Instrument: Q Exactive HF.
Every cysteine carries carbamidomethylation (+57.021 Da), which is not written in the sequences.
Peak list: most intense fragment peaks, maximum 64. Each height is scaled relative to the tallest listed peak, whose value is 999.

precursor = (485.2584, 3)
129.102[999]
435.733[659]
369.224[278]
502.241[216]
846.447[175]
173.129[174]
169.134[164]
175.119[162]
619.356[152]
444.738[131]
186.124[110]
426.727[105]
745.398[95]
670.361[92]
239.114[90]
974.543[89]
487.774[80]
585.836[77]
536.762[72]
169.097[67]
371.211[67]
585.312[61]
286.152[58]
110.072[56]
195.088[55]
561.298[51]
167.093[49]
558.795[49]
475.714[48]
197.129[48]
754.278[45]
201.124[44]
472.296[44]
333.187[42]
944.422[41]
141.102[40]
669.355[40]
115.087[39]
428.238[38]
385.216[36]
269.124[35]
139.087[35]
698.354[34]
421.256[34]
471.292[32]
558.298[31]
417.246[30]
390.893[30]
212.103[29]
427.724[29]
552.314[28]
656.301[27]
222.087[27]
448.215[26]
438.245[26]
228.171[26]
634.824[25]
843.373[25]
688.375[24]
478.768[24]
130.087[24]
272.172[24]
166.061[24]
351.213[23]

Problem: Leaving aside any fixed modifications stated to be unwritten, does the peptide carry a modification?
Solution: The answer is yes: phosphorylation on S8.

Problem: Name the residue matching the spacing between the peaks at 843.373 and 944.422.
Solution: The observed gap, 101.049, agrees with the residue mass of threonine (T), 101.048.

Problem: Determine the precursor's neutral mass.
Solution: That works out to 1452.753 Da: (m/z − 1.00728) × 3.

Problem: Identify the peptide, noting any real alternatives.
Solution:
1) GKPVKTGS(+79.97)PTFVR (prob. 0.99)

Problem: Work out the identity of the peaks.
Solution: 175.12 (y1), 421.26 (y3), 619.36 (y5), 843.37 (y7), 944.42 (y8), 536.76 (y9^2), 634.82 (y11^2), 186.12 (b2), 688.38 (y6-H3PO4), 745.40 (y7-H3PO4), 846.45 (y8-H3PO4), 974.54 (y9-H3PO4), 487.77 (y9-H3PO4^2), 585.84 (y11-H3PO4^2), 169.10 (b2-NH3)

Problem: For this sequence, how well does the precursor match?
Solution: Theoretical m/z 485.2569; mass error +3.0 ppm.